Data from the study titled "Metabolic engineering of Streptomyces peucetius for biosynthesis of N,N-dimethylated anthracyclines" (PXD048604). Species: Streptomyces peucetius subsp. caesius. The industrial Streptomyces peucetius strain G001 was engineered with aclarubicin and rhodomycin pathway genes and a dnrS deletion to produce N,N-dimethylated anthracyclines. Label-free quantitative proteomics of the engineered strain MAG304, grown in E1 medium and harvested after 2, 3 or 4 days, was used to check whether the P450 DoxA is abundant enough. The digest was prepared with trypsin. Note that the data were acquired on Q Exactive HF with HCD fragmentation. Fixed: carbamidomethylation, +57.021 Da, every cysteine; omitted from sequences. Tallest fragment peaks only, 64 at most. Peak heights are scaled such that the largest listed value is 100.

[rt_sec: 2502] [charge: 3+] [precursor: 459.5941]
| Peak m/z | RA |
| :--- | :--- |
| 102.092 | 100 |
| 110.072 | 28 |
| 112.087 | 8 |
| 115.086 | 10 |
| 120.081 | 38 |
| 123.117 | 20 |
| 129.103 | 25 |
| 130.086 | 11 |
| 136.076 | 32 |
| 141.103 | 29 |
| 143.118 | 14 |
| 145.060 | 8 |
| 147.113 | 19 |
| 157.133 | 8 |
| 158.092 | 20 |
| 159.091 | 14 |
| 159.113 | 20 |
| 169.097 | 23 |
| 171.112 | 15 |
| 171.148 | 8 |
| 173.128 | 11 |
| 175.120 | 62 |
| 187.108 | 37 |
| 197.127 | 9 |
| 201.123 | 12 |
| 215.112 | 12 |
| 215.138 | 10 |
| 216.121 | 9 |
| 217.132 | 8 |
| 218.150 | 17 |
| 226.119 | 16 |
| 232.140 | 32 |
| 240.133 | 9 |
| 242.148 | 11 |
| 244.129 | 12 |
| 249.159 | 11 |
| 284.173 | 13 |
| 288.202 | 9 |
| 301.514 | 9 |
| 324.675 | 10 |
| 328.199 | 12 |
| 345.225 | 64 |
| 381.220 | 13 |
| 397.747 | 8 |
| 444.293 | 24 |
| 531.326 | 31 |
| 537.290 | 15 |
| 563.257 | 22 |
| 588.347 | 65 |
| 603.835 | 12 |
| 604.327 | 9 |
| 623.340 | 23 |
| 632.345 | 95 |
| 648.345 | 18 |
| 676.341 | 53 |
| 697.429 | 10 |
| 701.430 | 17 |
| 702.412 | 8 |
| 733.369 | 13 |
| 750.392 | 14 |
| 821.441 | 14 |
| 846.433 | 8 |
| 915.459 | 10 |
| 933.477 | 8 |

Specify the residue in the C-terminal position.
R (arginine).

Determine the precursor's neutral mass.
1375.760 Da, from (m/z − 1.00728) × 3.

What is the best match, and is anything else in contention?
1) LGGRYELGSVLGR: very strong, 99%

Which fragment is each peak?
immonium R-NH3 at 112.087 | immonium Y at 136.076 | a2 at 143.118 | int. GS at 145.060 | y1-NH3 at 158.092 | int. SV-CO at 159.113 | int. SV-H2O at 169.097 | b2 at 171.112 | y1 at 175.120 | int. SV at 187.108 | y2-NH3 at 215.112 | int. GSV-H2O at 226.119 | y2 at 232.140 | int. GSV at 244.129 | y3-NH3 at 328.199 | y3 at 345.225 | y4 at 444.293 | y5 at 531.326 | y6 at 588.347 | y11++ at 603.835 | y12-H2O++ at 623.340 | y12++ at 632.345 | a6 at 648.345 | b6 at 676.341 | y7 at 701.430 | b9 at 933.477

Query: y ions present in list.
y1, y2, y3, y4, y5, y6, y7, y11 and y12.

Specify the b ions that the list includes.
b2, b6 and b9.